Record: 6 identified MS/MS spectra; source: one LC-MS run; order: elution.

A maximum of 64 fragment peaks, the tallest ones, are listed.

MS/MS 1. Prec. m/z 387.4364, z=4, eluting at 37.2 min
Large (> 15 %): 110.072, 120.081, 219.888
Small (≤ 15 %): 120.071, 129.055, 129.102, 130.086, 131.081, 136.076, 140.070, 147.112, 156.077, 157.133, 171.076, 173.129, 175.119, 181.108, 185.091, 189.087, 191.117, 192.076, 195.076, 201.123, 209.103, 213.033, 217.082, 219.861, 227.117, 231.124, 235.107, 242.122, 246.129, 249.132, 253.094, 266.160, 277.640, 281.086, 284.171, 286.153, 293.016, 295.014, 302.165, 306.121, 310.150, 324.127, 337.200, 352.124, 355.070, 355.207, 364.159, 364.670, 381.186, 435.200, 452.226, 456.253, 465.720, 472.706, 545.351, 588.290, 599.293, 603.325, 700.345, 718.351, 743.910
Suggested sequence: KHDAFETDFTAHK
Confidence: 0.99
Modifications: none; Precursor error: -3.0 ppm
Labelled peaks: 147.112 -> y1, 284.171 -> y2, 355.207 -> y3, 456.253 -> y4, 603.325 -> y5, 302.165 -> y5²⁺, 718.351 -> y6, 266.160 -> b2, 381.186 -> b3, 452.226 -> b4, 599.293 -> b5, 364.670 -> b6²⁺, 472.706 -> b8²⁺, 129.102 -> y1-H2O, 130.086 -> y1-NH3, 337.200 -> y3-H2O, 700.345 -> y6-H2O, 465.720 -> y8-H2O²⁺, 249.132 -> b2-NH3, 364.159 -> b3-NH3, 435.200 -> b4-NH3, 181.108 -> int. AH-CO, 189.087 -> int. TD-CO, 209.103 -> int. AH, 217.082 -> int. TD, 253.094 -> int. HD, 310.150 -> int. TAH, 324.127 -> int. HDA, 110.072 -> imm. H, 120.081 -> imm. F

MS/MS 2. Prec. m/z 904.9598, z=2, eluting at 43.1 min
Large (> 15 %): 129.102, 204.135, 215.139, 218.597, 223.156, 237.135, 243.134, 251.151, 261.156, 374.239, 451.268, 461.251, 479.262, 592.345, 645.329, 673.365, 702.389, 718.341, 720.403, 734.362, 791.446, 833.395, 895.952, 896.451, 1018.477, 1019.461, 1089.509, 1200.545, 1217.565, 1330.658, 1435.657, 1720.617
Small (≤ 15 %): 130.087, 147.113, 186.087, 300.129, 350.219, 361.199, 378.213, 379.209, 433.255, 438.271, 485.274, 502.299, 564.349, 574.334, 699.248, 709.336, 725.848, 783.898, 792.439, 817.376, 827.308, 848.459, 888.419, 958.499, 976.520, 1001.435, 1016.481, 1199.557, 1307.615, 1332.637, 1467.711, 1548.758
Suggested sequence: EIVHIQAGQC(cam)GNQIGGK
Confidence: 0.99
Modifications: carbamidomethylation on C10; Precursor error: +2.8 ppm
Labelled peaks: 147.113 -> y1, 204.135 -> y2, 261.156 -> y3, 374.239 -> y4, 502.299 -> y5, 673.365 -> y7, 833.395 -> y8, 1018.477 -> y10, 1089.509 -> y11, 1217.565 -> y12, 1330.658 -> y13, 1467.711 -> y14, 734.362 -> y14²⁺, 783.898 -> y15²⁺, 243.134 -> b2, 479.262 -> b4, 592.345 -> b5, 720.403 -> b6, 791.446 -> b7, 848.459 -> b8, 976.520 -> b9, 1307.615 -> b12, 718.341 -> b13²⁺, 1548.758 -> b14, 129.102 -> y1-H2O, 130.087 -> y1-NH3, 485.274 -> y5-NH3, 1200.545 -> y12-NH3, 725.848 -> y14-NH3²⁺, 461.251 -> b4-H2O, 574.334 -> b5-H2O, 702.389 -> b6-H2O, 709.336 -> b13-H2O²⁺, 215.139 -> a2, 451.268 -> a4, 564.349 -> a5, 895.952 -> p-H2O²⁺, 896.451 -> p-NH3²⁺, 186.087 -> int. GQ, 223.156 -> int. HI-CO, 237.135 -> int. VH, 251.151 -> int. HI, 300.129 -> int. GNQ, 350.219 -> int. IVH, 379.209 -> int. HIQ

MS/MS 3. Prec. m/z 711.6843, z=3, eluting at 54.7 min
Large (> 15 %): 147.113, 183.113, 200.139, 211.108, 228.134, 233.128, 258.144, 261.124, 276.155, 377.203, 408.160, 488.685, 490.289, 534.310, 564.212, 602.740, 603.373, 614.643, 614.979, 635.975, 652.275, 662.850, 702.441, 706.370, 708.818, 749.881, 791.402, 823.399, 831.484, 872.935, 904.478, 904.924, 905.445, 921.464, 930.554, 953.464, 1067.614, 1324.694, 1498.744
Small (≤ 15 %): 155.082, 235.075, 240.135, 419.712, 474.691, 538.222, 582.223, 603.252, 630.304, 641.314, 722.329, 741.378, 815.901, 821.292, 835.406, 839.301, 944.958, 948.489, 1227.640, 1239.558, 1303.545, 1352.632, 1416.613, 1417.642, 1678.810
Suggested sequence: INPYM(ox)SSPC(cam)HVEVILTEK
Confidence: 0.99
Modifications: oxidation on M5 and carbamidomethylation on C9; Precursor error: +1.3 ppm
Labelled peaks: 147.113 -> y1, 276.155 -> y2, 377.203 -> y3, 490.289 -> y4, 603.373 -> y5, 702.441 -> y6, 831.484 -> y7, 930.554 -> y8, 1067.614 -> y9, 534.310 -> y9²⁺, 1227.640 -> y10, 1324.694 -> y11, 662.850 -> y11²⁺, 706.370 -> y12²⁺, 1498.744 -> y13, 749.881 -> y13²⁺, 823.399 -> y14²⁺, 904.924 -> y15²⁺, 953.464 -> y16²⁺, 635.975 -> y16³⁺, 228.134 -> b2, 722.329 -> b6, 258.144 -> y2-H2O, 741.378 -> y13-NH3²⁺, 791.402 -> y14-CH4SO²⁺, 872.935 -> y15-CH4SO²⁺, 921.464 -> y16-CH4SO²⁺, 944.958 -> y16-NH3²⁺, 211.108 -> b2-NH3, 200.139 -> a2, 233.128 -> int. PY-CO, 235.075 -> int. M(ox)S, 261.124 -> int. PY, 408.160 -> int. PYM(ox), 582.223 -> int. PYM(ox)SS

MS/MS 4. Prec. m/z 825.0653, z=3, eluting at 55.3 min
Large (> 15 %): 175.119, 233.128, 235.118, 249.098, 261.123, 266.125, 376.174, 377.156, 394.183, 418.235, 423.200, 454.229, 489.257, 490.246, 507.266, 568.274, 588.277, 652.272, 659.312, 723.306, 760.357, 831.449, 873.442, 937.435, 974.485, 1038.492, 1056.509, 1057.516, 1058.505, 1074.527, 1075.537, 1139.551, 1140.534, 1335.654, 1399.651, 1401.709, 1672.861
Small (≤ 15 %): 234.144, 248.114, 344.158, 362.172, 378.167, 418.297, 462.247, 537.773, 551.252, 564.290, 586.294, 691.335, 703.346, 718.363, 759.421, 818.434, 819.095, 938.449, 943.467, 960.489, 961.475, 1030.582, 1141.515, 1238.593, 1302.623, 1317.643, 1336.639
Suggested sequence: QHQIPGGLENPYTTLTANDM(ox)TR
Confidence: 0.99
Modifications: oxidation on M20; Precursor error: +1.5 ppm
Labelled peaks: 175.119 -> y1, 423.200 -> y3, 652.272 -> y5, 723.306 -> y6, 937.435 -> y8, 1038.492 -> y9, 1139.551 -> y10, 1302.623 -> y11, 1399.651 -> y12, 266.125 -> b2, 394.183 -> b3, 507.266 -> b4, 718.363 -> b7, 831.449 -> b8, 960.489 -> b9, 1074.527 -> b10, 537.773 -> b10²⁺, 586.294 -> b11²⁺, 588.277 -> y5-CH4SO, 873.442 -> y8-CH4SO, 974.485 -> y9-CH4SO, 1075.537 -> y10-CH4SO, 1238.593 -> y11-CH4SO, 1335.654 -> y12-CH4SO, 691.335 -> y12-H2O²⁺, 248.114 -> b2-H2O, 249.098 -> b2-NH3, 376.174 -> b3-H2O, 377.156 -> b3-NH3, 489.257 -> b4-H2O, 490.246 -> b4-NH3, 943.467 -> b9-NH3, 1056.509 -> b10-H2O, 1057.516 -> b10-NH3, 1317.643 -> b12-NH3, 659.312 -> b12-NH3²⁺, 760.357 -> b14-NH3²⁺, 1141.515 -> b21-NH3²⁺, 233.128 -> int. PY-CO, 261.123 -> int. PY, 344.158 -> int. PYT-H2O, 362.172 -> int. PYT, 454.229 -> int. LENP, 568.274 -> int. PGGLEN

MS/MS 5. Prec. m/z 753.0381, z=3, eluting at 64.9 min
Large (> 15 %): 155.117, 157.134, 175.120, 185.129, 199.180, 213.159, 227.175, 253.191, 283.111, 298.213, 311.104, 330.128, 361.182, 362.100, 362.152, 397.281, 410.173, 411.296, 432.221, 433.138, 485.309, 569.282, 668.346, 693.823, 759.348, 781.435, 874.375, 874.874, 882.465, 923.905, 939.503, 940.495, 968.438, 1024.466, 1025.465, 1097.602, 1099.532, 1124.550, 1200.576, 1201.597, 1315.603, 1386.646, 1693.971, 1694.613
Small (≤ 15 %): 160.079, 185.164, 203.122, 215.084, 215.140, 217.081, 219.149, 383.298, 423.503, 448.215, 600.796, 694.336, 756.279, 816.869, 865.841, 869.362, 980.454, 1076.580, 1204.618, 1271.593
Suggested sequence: IAILVDDMADTC(cam)GTIVHAADR
Confidence: 0.99
Modifications: carbamidomethylation on C12; Precursor error: +2.0 ppm
Labelled peaks: 175.120 -> y1, 361.182 -> y3, 432.221 -> y4, 569.282 -> y5, 668.346 -> y6, 781.435 -> y7, 882.465 -> y8, 939.503 -> y9, 1099.532 -> y10, 1200.576 -> y11, 600.796 -> y11²⁺, 1315.603 -> y12, 1386.646 -> y13, 693.823 -> y13²⁺, 759.348 -> y14²⁺, 816.869 -> y15²⁺, 874.375 -> y16²⁺, 923.905 -> y17²⁺, 980.454 -> y18²⁺, 185.129 -> b2, 298.213 -> b3, 411.296 -> b4, 157.134 -> a2, 185.164 -> int. LV-CO, 199.180 -> int. IL-CO, 213.159 -> int. LV, 215.140 -> int. TI, 217.081 -> int. DT, 227.175 -> int. IL, 330.128 -> int. VDD, 362.100 -> int. DDM, 397.281 -> int. AILV, 433.138 -> int. DDMA, 874.874 -> y16²⁺ M+1

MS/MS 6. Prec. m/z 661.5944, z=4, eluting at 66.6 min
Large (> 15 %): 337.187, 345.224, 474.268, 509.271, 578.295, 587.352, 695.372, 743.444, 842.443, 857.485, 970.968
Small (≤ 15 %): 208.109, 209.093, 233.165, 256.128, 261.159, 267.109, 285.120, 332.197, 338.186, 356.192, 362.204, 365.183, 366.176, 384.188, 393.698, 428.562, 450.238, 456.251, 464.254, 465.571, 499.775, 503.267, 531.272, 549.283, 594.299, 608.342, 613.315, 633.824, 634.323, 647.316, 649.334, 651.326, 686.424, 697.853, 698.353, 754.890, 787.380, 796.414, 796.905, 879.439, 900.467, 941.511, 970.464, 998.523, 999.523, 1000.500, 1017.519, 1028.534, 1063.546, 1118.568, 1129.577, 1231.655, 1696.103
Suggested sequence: QPGVVDAHLVMHQLTC(cam)NGVLEGIR
Confidence: 0.90
Modifications: carbamidomethylation on C16; Precursor error: +2.4 ppm
Labelled peaks: 345.224 -> y3, 474.268 -> y4, 587.352 -> y5, 686.424 -> y6, 743.444 -> y7, 857.485 -> y8, 1017.519 -> y9, 1118.568 -> y10, 1231.655 -> y11, 509.271 -> b14³⁺, 634.323 -> b17³⁺, 456.251 -> y4-H2O, 1000.500 -> y9-NH3, 208.109 -> b2-H2O, 209.093 -> b2-NH3, 365.183 -> b4-NH3, 464.254 -> b5-NH3, 578.295 -> b6-H2O, 649.334 -> b7-H2O, 787.380 -> b8-NH3, 393.698 -> b8-H2O²⁺, 900.467 -> b9-NH3, 450.238 -> b9-H2O²⁺, 999.523 -> b10-NH3, 499.775 -> b10-H2O²⁺, 1129.577 -> b11-H2O, 633.824 -> b12-H2O²⁺, 697.853 -> b13-H2O²⁺, 698.353 -> b13-NH3²⁺, 754.890 -> b14-NH3²⁺, 970.464 -> b18-H2O²⁺, 970.968 -> b18-NH3²⁺

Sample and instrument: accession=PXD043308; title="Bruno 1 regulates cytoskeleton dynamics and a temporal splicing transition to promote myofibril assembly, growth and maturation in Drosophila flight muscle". The sample originates from Drosophila melanogaster. Conditions of this sample: material: flight muscle. Cleaved with trypsin. For these measurements the instrument was Q Exactive HF and fragmentation was done by HCD.